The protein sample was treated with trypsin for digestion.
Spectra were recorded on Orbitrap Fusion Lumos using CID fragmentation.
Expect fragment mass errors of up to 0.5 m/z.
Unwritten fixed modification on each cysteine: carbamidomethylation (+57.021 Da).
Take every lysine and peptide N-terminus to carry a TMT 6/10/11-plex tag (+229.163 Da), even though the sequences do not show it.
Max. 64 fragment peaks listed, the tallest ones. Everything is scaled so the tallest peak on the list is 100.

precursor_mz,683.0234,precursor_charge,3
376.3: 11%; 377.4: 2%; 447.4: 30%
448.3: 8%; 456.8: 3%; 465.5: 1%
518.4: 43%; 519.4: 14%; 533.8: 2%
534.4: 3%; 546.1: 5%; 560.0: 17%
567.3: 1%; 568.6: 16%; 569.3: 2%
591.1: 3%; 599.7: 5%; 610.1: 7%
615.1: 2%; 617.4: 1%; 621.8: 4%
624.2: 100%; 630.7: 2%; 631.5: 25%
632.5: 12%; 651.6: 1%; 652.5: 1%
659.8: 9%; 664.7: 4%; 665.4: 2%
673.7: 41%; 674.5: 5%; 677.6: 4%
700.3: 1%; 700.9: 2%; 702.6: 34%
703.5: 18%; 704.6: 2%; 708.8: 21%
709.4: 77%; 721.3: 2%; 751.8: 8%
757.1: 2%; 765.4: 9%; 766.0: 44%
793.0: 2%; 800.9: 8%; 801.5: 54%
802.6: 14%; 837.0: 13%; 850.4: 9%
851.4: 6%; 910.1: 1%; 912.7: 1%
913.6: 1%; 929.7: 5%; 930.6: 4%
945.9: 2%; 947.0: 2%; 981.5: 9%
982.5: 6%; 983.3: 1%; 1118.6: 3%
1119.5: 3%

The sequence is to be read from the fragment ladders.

The precursor at m/z 683.0234, charge 3+, has a neutral mass of 2046.048 Da.

y series, read from the C-terminus, beginning at water plus a proton (19.018):
y1 376.3: +357.3 = K(+229.16)
y2 447.4: +71.1 = A
y3 518.4: +71.0 = A
y4 631.5: +113.1 = L/I
y5 702.6: +71.1 = A
y6 801.5: +98.9 = V
y7 929.7: +128.2 = Q
How far from the last y ion to MH+? 1117.4 = a gap (residues unknown)

Beginning at a proton (1.007), read the b ions from the N-terminus:
b(n) 721.3: +720.3 = a gap (residues unknown)
b(n) 850.4: +129.1 = E
b(n) 981.5: +131.1 = M
b(n) 1118.6: +137.1 = H

Partial sequence: <720.3>EMHQVALAAK. L stands for leucine or isoleucine, which have the same mass.

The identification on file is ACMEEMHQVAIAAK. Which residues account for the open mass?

The gap of 720.3 is [TMT6plex]-AC[Carbamidomethyl]ME, calculated 720.314.
Total: 2046.047 Da calculated, 2046.048 Da from the precursor.

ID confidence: near certain, 99%
Peaks accounted for:
376.3	y1
447.4	y2
518.4	y3
631.5	y4
702.6	y5
801.5	y6
929.7	y7
721.3	b4
850.4	b5
981.5	b6
1118.6	b7
560.0	b7++
624.2	b8++
673.7	b9++
708.8	b10++
765.4	b11++
800.9	b12++
377.4	y1 M+1
448.3	y2 M+1
519.4	y3 M+1
632.5	y4 M+1
703.5	y5 M+1
802.6	y6 M+1
982.5	b6 M+1